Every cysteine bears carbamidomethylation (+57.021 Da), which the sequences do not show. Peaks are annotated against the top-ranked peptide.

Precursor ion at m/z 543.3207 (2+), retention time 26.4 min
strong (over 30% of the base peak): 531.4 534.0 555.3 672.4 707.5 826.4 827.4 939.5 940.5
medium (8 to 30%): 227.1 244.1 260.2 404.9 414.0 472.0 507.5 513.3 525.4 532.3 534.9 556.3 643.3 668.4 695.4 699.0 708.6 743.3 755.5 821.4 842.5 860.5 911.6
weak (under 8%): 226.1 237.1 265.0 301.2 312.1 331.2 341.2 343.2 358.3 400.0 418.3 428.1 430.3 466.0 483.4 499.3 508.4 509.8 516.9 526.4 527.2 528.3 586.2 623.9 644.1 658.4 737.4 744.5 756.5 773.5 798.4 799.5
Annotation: b2-18 at 226.1, b2-17 at 227.1, b2 at 244.1, y2 at 260.2, y3 at 331.2, b3 at 343.2, y4 at 418.3, y5-18 at 513.3, y5 at 531.4, y5 isotope at 532.3, p-18^2 at 534.0, b5 at 555.3, b5 isotope at 556.3, b6 at 668.4, b7-18 at 737.4, y7 at 743.3, y7 isotope at 744.5, b7 at 755.5, b7 isotope at 756.5, a8 at 798.4, b8 at 826.4, b8 isotope at 827.4, y8 at 842.5, a9 at 911.6, b9 at 939.5, b9 isotope at 940.5
Leading candidate: SRVPDLSAIK, 99%
Elemental formula: C47H84N14O15; Precursor mass error: +2.6 ppm; Backbone bonds with an ion: 7 of 9

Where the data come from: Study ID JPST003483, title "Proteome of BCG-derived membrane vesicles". Species: Mycobacterium tuberculosis variant bovis BCG. Recorded for this sample: strain: BCG; material: membrane vesicles; extract: SDS-PAGE in-gel tryptic digest. The proteins underwent trypsin digestion. Measured on LTQ Orbitrap Velos Pro. Fragment masses are of low resolution, good to about 0.5 m/z.